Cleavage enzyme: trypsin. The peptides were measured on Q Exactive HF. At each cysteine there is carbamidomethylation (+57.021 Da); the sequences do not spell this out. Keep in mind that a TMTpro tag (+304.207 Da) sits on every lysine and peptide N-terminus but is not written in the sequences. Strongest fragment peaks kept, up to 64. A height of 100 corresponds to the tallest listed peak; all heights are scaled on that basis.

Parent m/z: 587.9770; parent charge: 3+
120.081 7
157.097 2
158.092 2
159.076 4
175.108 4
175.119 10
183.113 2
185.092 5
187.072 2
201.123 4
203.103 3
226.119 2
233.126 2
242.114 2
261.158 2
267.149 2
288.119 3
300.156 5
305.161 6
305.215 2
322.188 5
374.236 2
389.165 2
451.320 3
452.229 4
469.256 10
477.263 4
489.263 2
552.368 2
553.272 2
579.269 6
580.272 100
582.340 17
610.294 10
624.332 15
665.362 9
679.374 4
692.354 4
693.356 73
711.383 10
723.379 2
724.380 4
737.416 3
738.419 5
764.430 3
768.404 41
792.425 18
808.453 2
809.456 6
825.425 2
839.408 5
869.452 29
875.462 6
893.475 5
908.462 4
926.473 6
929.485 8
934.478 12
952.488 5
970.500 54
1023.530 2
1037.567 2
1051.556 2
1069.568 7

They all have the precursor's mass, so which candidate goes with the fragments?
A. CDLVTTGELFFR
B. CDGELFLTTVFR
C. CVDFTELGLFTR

CDLVTTGELFFR, option A. Looking at matched b and y ions, we get 13 for A, 3 for B and 1 for C.

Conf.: 99%
Ion assignments:
  120.081 imm(F)
  158.092 y1-NH3
  159.076 internal TG
  175.108 internal TT-CO
  175.119 y1
  183.113 internal VT-H2O
  185.092 internal TT-H2O
  187.072 internal GE
  201.123 internal VT
  203.103 internal TT
  261.158 internal LF
  288.119 internal TGE
  300.156 internal GEL
  305.161 y2-NH3
  305.215 tag ion
  322.188 y2
  389.165 internal TTGE
  452.229 y3-NH3
  469.256 y3
  580.272 b2
  582.340 y4
  665.362 a3
  693.356 b3
  711.383 y5
  764.430 a4
  768.404 y6
  792.425 b4
  869.452 y7
  875.462 b5-H2O
  893.475 b5
  952.488 y8-H2O
  970.500 y8
  1069.568 y9